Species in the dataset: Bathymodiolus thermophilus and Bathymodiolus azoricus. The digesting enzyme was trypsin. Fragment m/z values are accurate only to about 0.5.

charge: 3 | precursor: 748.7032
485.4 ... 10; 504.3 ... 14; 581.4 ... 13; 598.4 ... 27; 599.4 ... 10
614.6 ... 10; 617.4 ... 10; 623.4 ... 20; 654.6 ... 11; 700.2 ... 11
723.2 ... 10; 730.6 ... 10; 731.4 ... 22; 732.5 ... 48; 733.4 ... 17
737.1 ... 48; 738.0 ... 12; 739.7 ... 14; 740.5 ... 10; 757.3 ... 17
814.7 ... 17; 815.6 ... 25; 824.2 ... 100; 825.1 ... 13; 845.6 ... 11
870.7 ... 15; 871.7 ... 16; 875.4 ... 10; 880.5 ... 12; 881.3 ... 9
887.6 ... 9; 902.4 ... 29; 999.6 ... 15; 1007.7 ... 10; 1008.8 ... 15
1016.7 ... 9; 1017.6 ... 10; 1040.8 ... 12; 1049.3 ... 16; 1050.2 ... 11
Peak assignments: 504.3 = y4, 617.4 = y5, 732.5 = y6, 845.6 = y7, 902.4 = y8, 1017.6 = y9, 623.4 = y11²⁺, 824.2 = y15²⁺, 880.5 = y16²⁺, 1016.7 = y19²⁺, 485.4 = b5, 598.4 = b6, 999.6 = b10, 814.7 = b16²⁺, 581.4 = b6-NH3, 733.4 = y6 isotope
Peptide call: VLNSAISNAENNDGLDIDELK, 0.99
Modified residues: none
Formula: C93H154N26O38
Calculated mass: 2243.0917 Da
Precursor mass error: -1.8 ppm
Bonds covered: 10 of 20
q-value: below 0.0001
Observed mass: 2243.088 Da
Order not fixed by the main ion series: V1-L2, N3-A5, S7-E10, D18-K21